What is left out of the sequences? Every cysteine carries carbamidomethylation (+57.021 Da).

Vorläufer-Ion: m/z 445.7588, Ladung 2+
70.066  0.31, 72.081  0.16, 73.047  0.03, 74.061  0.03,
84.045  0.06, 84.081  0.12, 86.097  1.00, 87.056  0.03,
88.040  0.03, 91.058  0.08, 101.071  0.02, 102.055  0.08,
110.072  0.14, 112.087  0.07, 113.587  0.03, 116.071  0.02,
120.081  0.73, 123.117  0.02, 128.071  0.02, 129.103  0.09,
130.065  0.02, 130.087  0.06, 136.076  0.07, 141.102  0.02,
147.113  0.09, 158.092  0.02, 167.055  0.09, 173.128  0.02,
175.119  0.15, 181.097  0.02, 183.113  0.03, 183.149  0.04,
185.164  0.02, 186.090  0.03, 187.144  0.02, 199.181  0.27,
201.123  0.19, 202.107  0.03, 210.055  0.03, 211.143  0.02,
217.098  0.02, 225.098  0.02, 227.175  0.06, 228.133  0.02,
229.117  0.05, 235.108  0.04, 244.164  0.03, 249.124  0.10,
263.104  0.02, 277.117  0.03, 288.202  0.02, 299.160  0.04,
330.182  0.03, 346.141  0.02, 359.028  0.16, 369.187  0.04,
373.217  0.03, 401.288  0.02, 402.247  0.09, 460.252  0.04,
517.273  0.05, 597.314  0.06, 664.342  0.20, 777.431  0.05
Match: LLFDNLR
Confidence: 0.99
PTMs: none; Molecular formula: C41H67N11O11; Theoretical neutral mass: 889.5022 Da; Intensity explained: 51%; Backbone bonds with an ion: 6 of 6; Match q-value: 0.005; Order taken from the database: none
Interpreted peaks:
70.066  0.31 = ?, 72.081  0.16 = ?, 73.047  0.03 = ?, 74.061  0.03 = ?,
84.045  0.06 = ?, 84.081  0.12 = ?, 86.097  1.00 = immonium L/I, 87.056  0.03 = immonium N,
88.040  0.03 = immonium D, 91.058  0.08 = ?, 101.071  0.02 = ?, 102.055  0.08 = ?,
110.072  0.14 = ?, 112.087  0.07 = immonium R-NH3, 113.587  0.03 = ?, 116.071  0.02 = ?,
120.081  0.73 = immonium F, 123.117  0.02 = ?, 128.071  0.02 = ?, 129.103  0.09 = ?,
130.065  0.02 = ?, 130.087  0.06 = ?, 136.076  0.07 = ?, 141.102  0.02 = ?,
147.113  0.09 = ?, 158.092  0.02 = y1-NH3+, 167.055  0.09 = ?, 173.128  0.02 = ?,
175.119  0.15 = y1+, 181.097  0.02 = ?, 183.113  0.03 = ?, 183.149  0.04 = ?,
185.164  0.02 = ?, 186.090  0.03 = ?, 187.144  0.02 = ?, 199.181  0.27 = a2+,
201.123  0.19 = ?, 202.107  0.03 = ?, 210.055  0.03 = ?, 211.143  0.02 = ?,
217.098  0.02 = ?, 225.098  0.02 = ?, 227.175  0.06 = b2+, 228.133  0.02 = int NL,
229.117  0.05 = ?, 235.108  0.04 = int FD-CO, 244.164  0.03 = ?, 249.124  0.10 = ?,
263.104  0.02 = int FD, 277.117  0.03 = ?, 288.202  0.02 = y2+, 299.160  0.04 = ?,
330.182  0.03 = ?, 346.141  0.02 = ?, 359.028  0.16 = ?, 369.187  0.04 = ?,
373.217  0.03 = ?, 401.288  0.02 = ?, 402.247  0.09 = y3+, 460.252  0.04 = ?,
517.273  0.05 = y4+, 597.314  0.06 = ?, 664.342  0.20 = y5+, 777.431  0.05 = y6+

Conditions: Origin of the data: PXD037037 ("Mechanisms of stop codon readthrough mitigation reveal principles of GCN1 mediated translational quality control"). The study covers Caenorhabditis elegans and Homo sapiens. Proteolysis was carried out with trypsin. The peptide ions were fragmented by HCD; the mass spectrometer was Q Exactive HF.